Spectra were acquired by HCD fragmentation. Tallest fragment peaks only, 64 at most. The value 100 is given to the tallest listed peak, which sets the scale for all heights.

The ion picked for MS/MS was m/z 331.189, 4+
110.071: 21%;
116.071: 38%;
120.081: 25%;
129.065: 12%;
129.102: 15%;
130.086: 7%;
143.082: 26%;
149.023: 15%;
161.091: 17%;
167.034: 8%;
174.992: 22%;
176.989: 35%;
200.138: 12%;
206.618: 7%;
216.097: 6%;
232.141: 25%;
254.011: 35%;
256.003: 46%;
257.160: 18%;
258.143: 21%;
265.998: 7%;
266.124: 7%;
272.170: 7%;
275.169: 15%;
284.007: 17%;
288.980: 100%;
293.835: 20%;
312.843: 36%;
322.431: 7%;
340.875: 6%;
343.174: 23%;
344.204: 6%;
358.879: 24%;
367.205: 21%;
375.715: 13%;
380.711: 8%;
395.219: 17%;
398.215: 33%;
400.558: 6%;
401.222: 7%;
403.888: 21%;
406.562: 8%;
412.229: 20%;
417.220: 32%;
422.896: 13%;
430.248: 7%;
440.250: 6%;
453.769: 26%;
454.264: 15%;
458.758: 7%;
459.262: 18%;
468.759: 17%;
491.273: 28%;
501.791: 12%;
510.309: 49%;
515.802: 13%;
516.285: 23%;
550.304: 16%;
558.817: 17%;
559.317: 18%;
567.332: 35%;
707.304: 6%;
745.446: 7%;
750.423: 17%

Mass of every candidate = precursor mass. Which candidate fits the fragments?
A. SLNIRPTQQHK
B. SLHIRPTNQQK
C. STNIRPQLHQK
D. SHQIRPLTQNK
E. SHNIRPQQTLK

Answer: C
Matched ions (b and y): 2 for A, 1 for B, 8 for C, 0 for D and 1 for E.

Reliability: 0.99
Peaks accounted for:
ion	m/z
imm H	110.071
y(1)-18	129.102
y(1)-17	130.086
a(2)	161.091
y(3)^2+	206.618
y(2)-18	257.160
y(2)-17	258.143
y(2)	275.169
y(6)-17^2+	367.205
y(6)^2+	375.715
y(3)	412.229
y(7)^2+	453.769
y(8)-17^2+	501.791
y(8)^2+	510.309
y(9)-17^2+	558.817
y(9)-17^2+ 13C	559.317
y(9)^2+	567.332
y(6)	750.423